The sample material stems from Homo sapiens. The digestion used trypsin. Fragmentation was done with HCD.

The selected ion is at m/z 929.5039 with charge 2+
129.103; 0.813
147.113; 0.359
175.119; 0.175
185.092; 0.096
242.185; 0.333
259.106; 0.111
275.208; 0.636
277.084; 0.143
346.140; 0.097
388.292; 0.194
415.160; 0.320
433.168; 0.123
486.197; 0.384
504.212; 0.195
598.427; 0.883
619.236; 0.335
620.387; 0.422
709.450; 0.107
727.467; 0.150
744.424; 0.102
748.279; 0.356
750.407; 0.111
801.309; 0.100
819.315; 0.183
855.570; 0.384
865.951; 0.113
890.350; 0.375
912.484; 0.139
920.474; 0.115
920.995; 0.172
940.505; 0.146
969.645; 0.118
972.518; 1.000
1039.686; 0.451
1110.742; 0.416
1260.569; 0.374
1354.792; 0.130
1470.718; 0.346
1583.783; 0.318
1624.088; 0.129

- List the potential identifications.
  [-17.0265]-QFSSADEAALKEPIIKK
ID confidence: 99%

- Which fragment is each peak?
  129.103 (y1-H2O), 147.113 (y1), 242.185 (internal LK), 259.106 (b2), 275.208 (y2), 346.140 (b3), 388.292 (y3), 415.160 (b4-H2O), 433.168 (b4), 486.197 (b5-H2O), 504.212 (b5), 598.427 (y5), 619.236 (b6), 620.387 (y11(2+)), 727.467 (y6), 748.279 (b7), 801.309 (b8-H2O), 819.315 (b8), 855.570 (y7), 890.350 (b9), 920.995 (parent-NH3(2+)), 1039.686 (y9), 1260.569 (b12), 1354.792 (y12), 1470.718 (b14), 1583.783 (b15)

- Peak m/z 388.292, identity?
  Ion y3 is the peak at m/z 388.292: the last 3 residues (IKK), charge 1+.